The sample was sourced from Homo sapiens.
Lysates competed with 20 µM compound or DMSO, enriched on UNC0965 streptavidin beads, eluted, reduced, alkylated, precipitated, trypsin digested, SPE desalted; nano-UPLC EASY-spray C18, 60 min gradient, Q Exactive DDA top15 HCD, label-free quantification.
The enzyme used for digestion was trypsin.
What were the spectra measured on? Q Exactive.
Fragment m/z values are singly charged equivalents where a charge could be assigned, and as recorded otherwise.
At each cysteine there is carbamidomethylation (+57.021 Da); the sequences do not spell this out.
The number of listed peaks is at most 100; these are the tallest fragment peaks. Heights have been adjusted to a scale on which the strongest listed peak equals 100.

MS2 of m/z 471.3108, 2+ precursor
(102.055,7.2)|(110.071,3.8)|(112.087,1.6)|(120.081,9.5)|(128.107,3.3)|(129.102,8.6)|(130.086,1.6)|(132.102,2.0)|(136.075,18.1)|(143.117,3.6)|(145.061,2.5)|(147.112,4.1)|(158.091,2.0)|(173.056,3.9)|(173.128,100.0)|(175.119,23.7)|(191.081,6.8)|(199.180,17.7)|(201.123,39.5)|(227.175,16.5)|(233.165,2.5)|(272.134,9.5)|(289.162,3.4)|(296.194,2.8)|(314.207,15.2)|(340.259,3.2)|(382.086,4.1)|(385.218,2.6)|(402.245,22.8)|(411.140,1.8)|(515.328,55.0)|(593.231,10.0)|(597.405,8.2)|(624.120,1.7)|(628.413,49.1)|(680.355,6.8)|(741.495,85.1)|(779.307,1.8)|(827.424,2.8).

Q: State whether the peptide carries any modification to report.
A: The answer is no.

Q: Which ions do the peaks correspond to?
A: 112.087 R-17 immonium, 158.091 y1-17, 173.128 a2, 175.119 y1, 199.180 IL-28 internal, 201.123 b2, 227.175 IL internal, 272.134 y2-17, 289.162 y2, 296.194 b3-18, 314.207 b3, 340.259 ILL internal, 385.218 y3-17, 402.245 y3, 515.328 y4, 628.413 y5, 741.495 y6

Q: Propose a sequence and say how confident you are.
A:
1) SILLLLNR - 99%